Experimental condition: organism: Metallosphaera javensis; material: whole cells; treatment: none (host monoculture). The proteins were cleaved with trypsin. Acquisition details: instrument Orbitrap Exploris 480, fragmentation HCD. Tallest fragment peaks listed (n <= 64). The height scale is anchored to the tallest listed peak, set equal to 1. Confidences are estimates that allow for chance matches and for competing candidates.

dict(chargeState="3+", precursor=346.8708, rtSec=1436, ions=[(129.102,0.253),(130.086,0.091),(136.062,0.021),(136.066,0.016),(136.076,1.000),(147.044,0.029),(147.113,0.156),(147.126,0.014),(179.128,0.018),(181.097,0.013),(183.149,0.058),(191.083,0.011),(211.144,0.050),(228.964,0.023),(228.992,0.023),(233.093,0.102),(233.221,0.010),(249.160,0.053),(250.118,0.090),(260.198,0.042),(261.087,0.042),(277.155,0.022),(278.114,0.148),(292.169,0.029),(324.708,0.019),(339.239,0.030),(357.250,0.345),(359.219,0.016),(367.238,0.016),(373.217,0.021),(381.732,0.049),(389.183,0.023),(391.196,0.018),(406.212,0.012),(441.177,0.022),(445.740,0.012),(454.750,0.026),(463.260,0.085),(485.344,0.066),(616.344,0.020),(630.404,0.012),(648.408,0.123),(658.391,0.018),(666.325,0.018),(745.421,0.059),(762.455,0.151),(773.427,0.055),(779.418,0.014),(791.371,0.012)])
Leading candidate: IYNYKPLK (99%)
Modifications: none
Monoisotopic mass: 1037.5910 Da
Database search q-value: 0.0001
Neutral mass: 1037.591 Da
Residues the ladder does not order: none
Ion assignments: 147.11 y1 +K, 260.20 y2 +L, 357.25 y3 +P, 179.13 y3(2+), 485.34 y4 +K, 648.41 y5 +Y, 324.71 y5(2+), 762.46 y6 +N, 381.73 y6(2+), 463.26 y7(2+) +Y, 277.16 b2 +IY, 391.20 b3 +N, 779.42 b6 +YKP, 129.10 y1-H2O, 130.09 y1-NH3, 339.24 y3-H2O, 745.42 y6-NH3, 373.22 y6-NH3(2+), 454.75 y7-NH3(2+), 249.16 a2, 183.15 int(PL-CO), 211.14 int(PL), 250.12 int(YN-CO), 278.11 int(YN), 406.21 int(NYK), 441.18 int(YNY), 136.08 Y immonium